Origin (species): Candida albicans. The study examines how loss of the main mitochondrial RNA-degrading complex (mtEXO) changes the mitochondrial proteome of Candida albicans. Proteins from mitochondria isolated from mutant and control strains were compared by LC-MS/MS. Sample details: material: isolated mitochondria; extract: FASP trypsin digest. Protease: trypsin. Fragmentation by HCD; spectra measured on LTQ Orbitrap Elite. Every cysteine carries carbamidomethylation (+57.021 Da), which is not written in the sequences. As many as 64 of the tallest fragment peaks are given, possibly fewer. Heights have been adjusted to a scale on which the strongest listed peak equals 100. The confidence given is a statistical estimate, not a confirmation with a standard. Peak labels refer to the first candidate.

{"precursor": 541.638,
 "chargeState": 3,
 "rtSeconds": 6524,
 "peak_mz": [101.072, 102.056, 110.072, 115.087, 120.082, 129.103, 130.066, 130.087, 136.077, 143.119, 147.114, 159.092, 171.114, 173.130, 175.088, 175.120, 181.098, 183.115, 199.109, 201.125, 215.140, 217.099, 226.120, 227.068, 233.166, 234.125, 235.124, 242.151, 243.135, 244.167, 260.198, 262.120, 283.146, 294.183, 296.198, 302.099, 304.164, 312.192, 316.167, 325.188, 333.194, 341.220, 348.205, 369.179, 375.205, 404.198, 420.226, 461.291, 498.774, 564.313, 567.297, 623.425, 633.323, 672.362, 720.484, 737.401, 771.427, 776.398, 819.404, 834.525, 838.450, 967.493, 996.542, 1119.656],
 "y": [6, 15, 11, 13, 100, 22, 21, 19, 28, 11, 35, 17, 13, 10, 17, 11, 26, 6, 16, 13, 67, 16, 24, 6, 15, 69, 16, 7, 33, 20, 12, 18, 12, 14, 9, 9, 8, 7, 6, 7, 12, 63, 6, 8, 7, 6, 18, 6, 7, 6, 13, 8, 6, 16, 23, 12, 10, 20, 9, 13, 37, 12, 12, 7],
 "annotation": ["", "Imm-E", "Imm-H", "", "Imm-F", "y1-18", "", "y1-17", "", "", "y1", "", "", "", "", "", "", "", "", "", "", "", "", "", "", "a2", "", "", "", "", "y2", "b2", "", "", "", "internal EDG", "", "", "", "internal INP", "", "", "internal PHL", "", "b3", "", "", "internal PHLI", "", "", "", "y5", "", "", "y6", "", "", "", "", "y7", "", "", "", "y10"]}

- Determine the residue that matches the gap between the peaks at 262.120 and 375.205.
  Observed difference: 113.085. Matching residue: leucine or isoleucine (L/I). Residue mass: 113.084.

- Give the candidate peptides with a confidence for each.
  NFIEDGINPHLIIK (99%)
Another precursor seems to contribute: LETGLFSWK, charge 2, m/z 540.79; its peaks: b2 243.135, y2 333.194, y3 420.226, y4 567.297, y6 737.401, y7 838.450, y8 967.493